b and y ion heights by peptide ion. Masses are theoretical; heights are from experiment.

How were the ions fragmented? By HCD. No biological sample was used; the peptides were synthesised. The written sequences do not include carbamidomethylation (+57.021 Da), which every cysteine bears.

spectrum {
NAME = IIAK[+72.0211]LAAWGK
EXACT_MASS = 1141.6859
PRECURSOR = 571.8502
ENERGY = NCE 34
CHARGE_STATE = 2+
ProductMz,abundance,ion
147.113,438,y1
204.134,277,y2
227.175,464,b2
390.214,241,y3
461.251,190,y4
532.288,295,y5
645.372,423,y6
845.488,295,y7
916.525,999,y8
1029.609,115,y9
}

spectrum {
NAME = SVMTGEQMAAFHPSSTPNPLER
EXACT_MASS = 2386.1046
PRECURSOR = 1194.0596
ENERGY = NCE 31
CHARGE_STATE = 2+
ProductMz,abundance,ion
175.119,622,y1
187.108,69,b2
304.162,56,y2
514.298,177,y4
628.341,157,y5
725.394,146,y6
726.865,34,y13++
733.319,229,b7
826.442,28,y7
864.359,79,b8
891.933,25,y16++
913.474,101,y8
935.396,39,b9
937.414,25,b18++
1035.489,263,y19++
1097.559,999,y10
1107.004,316,b21++
1150.544,71,y21++
1153.502,87,b11
1234.617,144,y11
1290.561,126,b12
1381.686,221,y12
1452.723,122,y13
1474.645,38,b14
1523.760,157,y14
1561.677,33,b15
1782.859,13,y16
1968.923,67,y18
}

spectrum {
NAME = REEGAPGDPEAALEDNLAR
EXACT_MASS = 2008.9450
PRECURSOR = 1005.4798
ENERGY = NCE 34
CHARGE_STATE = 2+
ProductMz,abundance,ion
175.119,200,y1
415.194,80,b3
473.283,283,y4
543.252,62,b5
588.310,65,y5
734.357,24,y14++
812.353,999,b8
972.511,29,y9
1038.449,27,b10
1198.606,953,y11
1467.707,59,y14
1537.677,81,b15
}

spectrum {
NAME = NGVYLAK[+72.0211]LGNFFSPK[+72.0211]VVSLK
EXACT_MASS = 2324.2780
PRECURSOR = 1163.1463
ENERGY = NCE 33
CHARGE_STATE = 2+
ProductMz,abundance,ion
136.074,261,imm. Y
147.113,136,y1
172.072,149,b2
271.140,999,b3
347.229,461,y3
434.203,280,b4
446.297,345,y4
545.366,148,y5
842.535,897,y7
929.567,479,y8
1076.635,351,y9
1337.746,165,y11
1394.768,706,y12
1507.852,448,y13
1707.968,208,y14
}

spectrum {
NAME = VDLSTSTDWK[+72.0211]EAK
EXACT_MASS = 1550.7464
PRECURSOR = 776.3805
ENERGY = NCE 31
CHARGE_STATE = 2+
ProductMz,abundance,ion
147.113,586,y1
215.103,615,b2
218.150,165,y2
328.187,347,b3
347.193,189,y3
475.235,29,y7++
516.266,199,b5
547.309,208,y4
603.298,42,b6
733.388,642,y5
819.373,44,b8
848.415,237,y6
949.463,100,y7
1036.495,999,y8
1137.542,528,y9
1205.568,33,b10
1224.574,984,y10
1337.658,61,y11
1452.685,89,y12
}

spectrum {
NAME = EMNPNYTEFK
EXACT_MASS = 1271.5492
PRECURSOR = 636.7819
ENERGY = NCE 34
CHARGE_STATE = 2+
ProductMz,abundance,ion
147.113,321,y1
261.090,223,b2
294.181,378,y2
375.133,41,b3
423.224,72,y3
449.719,279,y7++
472.186,18,b4
524.271,273,y4
687.335,257,y5
801.378,274,y6
898.430,999,y7
1012.473,413,y8
1126.451,28,b9
}

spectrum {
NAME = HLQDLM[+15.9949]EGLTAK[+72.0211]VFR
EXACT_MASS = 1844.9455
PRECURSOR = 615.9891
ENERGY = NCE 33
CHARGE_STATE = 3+
ProductMz,abundance,ion
175.119,583,y1
251.150,268,b2
304.164,107,b5++
311.190,76,y4++
322.187,187,y2
377.681,161,b6++
379.209,116,b3
421.256,209,y3
442.203,70,b7++
470.713,99,b8++
494.236,325,b4
577.779,67,b10++
607.320,624,b5
613.298,59,b11++
621.372,360,y4
692.409,560,y5
754.355,178,b6
793.457,999,y6
883.398,100,b7
906.541,103,y7
940.419,342,b8
963.562,245,y8
1053.503,65,b9
1092.605,139,y9
}